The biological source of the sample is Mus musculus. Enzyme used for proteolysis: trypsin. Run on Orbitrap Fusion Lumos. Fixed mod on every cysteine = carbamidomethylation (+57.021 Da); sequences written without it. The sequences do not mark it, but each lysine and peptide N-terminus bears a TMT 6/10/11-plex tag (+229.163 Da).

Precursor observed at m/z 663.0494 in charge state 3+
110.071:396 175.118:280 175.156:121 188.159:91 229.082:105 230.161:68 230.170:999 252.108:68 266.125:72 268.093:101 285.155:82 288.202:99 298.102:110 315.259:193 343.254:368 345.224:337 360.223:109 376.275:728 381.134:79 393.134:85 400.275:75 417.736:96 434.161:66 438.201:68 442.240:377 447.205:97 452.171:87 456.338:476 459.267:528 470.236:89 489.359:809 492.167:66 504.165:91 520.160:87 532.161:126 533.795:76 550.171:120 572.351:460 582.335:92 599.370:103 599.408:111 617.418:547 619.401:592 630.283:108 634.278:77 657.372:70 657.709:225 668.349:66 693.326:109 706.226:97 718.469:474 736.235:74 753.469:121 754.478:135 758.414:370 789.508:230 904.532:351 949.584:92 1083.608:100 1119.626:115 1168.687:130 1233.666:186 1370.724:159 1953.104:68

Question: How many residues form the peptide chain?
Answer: It contains 13 residues.

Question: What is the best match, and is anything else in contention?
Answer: LLYVADTNNHQIK, probability 99%

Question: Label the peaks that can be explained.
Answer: 110.071 = imm(H), 230.170 = tag ion, 252.108 = int(NH), 266.125 = int(HQ), 315.259 = a1, 343.254 = b1, 376.275 = y1, 456.338 = b2, 489.359 = y2, 533.795 = y7-NH3++, 599.408 = y3-H2O, 617.418 = y3, 619.401 = b3, 657.372 = p-NH3+++, 718.469 = b4, 754.478 = y4, 789.508 = b5, 904.532 = b6, 1083.608 = y7, 1119.626 = b8, 1233.666 = b9, 1370.724 = b10